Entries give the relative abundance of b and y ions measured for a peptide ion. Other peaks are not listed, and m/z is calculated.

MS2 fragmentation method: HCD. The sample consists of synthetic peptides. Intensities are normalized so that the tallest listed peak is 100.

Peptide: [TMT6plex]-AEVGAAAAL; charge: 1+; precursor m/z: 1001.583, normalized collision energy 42
  picco 203.139: 1 [y2+]
  picco 301.207: 50 [b1+]
  picco 430.250: 100 [b2+]
  picco 529.318: 23 [b3+]
  picco 586.340: 51 [b4+]
  picco 657.377: 31 [b5+]
  picco 728.414: 13 [b6+]
  picco 799.451: 3 [b7+]

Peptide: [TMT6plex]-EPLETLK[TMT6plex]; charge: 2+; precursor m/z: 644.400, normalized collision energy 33
  picco 359.213: 100 [b1+]
  picco 376.276: 23 [y1+]
  picco 456.266: 3 [b2+]
  picco 465.297: 6 [y6++]
  picco 489.360: 8 [y2+]
  picco 569.350: 5 [b3+]
  picco 590.407: 17 [y3+]
  picco 698.392: 9 [b4+]
  picco 719.450: 9 [y4+]
  picco 799.440: 4 [b5+]
  picco 832.534: 2 [y5+]
  picco 912.524: 3 [b6+]
  picco 929.587: 42 [y6+]

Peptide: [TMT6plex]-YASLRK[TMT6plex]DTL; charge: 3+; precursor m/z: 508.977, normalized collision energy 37
  picco 132.102: 12 [y1+]
  picco 233.150: 12 [y2+]
  picco 393.234: 37 [b1+]
  picco 410.748: 25 [b5++]
  picco 431.271: 50 [y5++]
  picco 464.271: 50 [b2+]
  picco 551.303: 100 [b3+]
  picco 566.848: 37 [y8++]
  picco 664.387: 25 [b4+]
  picco 705.434: 25 [y4+]

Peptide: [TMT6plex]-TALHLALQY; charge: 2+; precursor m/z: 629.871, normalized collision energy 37
  picco 182.081: 2 [y1+]
  picco 310.140: 2 [y2+]
  picco 326.703: 100 [b4++]
  picco 331.218: 1 [b1+]
  picco 383.245: 50 [b5++]
  picco 402.255: 9 [b2+]
  picco 418.763: 54 [b6++]
  picco 475.305: 5 [b7++]
  picco 515.339: 60 [b3+]
  picco 539.335: 2 [b8++]
  picco 652.398: 41 [b4+]
  picco 765.482: 13 [b5+]
  picco 836.519: 13 [b6+]
  picco 949.603: 3 [b7+]

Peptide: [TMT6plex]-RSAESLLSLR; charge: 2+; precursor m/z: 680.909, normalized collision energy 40
  picco 175.119: 100 [y1+]
  picco 288.203: 6 [y2+]
  picco 301.205: 4 [y5++]
  picco 375.235: 5 [y3+]
  picco 380.711: 11 [b5++]
  picco 386.271: 15 [b1+]
  picco 437.253: 21 [b6++]
  picco 488.319: 4 [y4+]
  picco 493.795: 17 [b7++]
  picco 537.311: 13 [b8++]
  picco 544.340: 4 [b3+]
  picco 593.853: 9 [b9++]
  picco 601.403: 4 [y5+]
  picco 673.383: 9 [b4+]
  picco 688.435: 18 [y6+]
  picco 760.415: 8 [b5+]
  picco 817.478: 4 [y7+]
  picco 873.499: 18 [b6+]
  picco 888.515: 12 [y8+]
  picco 975.547: 30 [y9+]
  picco 986.583: 9 [b7+]
  picco 1073.615: 13 [b8+]